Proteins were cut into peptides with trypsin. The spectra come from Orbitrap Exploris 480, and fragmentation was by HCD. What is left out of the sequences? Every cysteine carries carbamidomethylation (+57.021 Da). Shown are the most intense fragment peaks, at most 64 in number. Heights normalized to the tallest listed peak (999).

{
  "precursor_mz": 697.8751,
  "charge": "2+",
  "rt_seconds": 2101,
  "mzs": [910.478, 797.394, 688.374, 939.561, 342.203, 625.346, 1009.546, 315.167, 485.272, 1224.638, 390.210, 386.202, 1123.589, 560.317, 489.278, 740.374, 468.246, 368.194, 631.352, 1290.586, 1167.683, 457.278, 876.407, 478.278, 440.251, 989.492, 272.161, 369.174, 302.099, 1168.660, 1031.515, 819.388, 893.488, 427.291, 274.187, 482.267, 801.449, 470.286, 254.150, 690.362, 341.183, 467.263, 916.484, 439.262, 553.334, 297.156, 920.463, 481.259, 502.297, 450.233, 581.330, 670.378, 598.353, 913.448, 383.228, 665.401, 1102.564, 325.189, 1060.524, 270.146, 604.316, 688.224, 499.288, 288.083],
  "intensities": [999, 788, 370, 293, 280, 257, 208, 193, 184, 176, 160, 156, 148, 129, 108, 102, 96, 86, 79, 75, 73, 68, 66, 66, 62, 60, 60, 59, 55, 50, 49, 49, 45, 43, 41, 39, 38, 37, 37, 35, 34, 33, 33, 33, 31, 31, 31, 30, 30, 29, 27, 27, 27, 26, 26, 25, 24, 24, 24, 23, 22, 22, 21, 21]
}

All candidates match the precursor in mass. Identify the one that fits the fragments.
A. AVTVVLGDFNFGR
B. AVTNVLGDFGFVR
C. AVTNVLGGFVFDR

It is B, AVTNVLGDFGFVR. Looking at matched b and y ions, we get 3 for A, 13 for B and 10 for C.

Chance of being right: 99%
Peak assignments: 254.150 = b3-H2O; 272.161 = b3; 274.187 = y2; 297.156 = internal VTN-H2O; 315.167 = internal VTN; 368.194 = b4-H2O; 369.174 = b4-NH3; 386.202 = b4; 457.278 = a5; 467.263 = b5-H2O; 468.246 = b5-NH3; 478.278 = y4; 485.272 = b5; 581.330 = b6-NH3; 598.353 = b6; 625.346 = y5; 740.374 = y6; 797.394 = y7; 910.478 = y8; 1009.546 = y9; 1123.589 = y10; 1224.638 = y11